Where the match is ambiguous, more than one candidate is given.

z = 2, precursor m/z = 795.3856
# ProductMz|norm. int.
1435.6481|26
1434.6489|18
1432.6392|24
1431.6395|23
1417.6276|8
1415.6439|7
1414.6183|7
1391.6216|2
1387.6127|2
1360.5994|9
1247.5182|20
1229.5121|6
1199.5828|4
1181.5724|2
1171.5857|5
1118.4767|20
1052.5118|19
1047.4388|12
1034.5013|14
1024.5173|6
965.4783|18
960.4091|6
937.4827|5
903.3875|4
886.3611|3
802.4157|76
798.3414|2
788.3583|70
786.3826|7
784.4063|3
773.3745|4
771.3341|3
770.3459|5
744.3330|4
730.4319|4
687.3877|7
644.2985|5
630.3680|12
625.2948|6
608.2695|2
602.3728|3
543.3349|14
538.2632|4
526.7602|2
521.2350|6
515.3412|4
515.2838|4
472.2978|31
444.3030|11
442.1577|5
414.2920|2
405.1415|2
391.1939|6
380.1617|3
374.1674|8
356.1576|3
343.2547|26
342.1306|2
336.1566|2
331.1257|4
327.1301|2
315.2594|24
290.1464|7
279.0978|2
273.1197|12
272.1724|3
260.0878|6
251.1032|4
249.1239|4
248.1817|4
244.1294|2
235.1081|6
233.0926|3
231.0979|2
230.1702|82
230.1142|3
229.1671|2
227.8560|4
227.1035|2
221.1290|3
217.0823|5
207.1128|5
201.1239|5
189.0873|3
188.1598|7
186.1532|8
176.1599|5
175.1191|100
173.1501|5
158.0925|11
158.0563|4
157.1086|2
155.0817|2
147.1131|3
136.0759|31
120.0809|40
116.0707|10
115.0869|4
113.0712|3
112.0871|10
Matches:
1. [TMT6plex]-LEASGDYSFTDR, 99%
Error: -0.4 ppm
Share of listed intensity explained: 77%
Bonds covered: 11 of 11
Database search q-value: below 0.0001
Protein match: 26S proteasome non-ATPase regulatory subunit 8 (Rpn12, Q9V436)
Residues: 225-236
Taxon: Drosophila melanogaster
Observed mass: 1588.757 Da
Residues the ladder does not order: none
Fragment assignments:
  175.12 y1
  230.17 cleaved tag
  802.42 b6
  788.36 y6
  120.08 Imm-F
  472.30 b2
  136.08 Imm-Y
  343.25 b1
  315.26 a1
  1247.52 y11
  1118.48 y10
  1052.51 b8
  965.48 b7
  1034.50 b8-18
  543.33 b3
  630.37 b4
  1047.44 y9
  273.12 y2-17
  444.30 a2
  158.09 y1-17
  112.09 Imm-R-17
  374.17 y3-17
  1415.64 b11
  786.38 precursor-18^2
  687.39 b5
  290.15 y2
  625.29 y5
  960.41 y8
  260.09 int. SGD
  521.24 y4-17
  1229.51 y11-18
  391.19 y3
  1024.52 a8
  235.11 int. SF
  770.35 y6-18
  937.48 a7
  217.08 int. TD
  207.11 int. SF-28
  1171.59 a9
  515.34 a3
  903.39 y7
  1199.58 b9
  331.13 int. ASGD
  538.26 y4
  251.10 int. YS
  249.12 int. FT
  233.09 int. YS-18
  221.13 int. FT-28
  602.37 a4
  886.36 y7-17
  189.09 int. TD-28
  771.33 y6-17
  784.41 b6-18
  279.10 int. DY
  157.11 y1-18
  608.27 y5-17
  1181.57 b9-18
  336.16 int. SFT

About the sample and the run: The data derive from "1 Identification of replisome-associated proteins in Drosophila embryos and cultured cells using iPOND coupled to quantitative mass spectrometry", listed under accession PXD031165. Derived from Drosophila melanogaster. The sample: extract: iPOND streptavidin pull-down of EdU-labelled nascent chromatin; multiplexed conditions: EdU pulse and thymidine chase replicates. Digestion protease: trypsin. Fragmentation by HCD.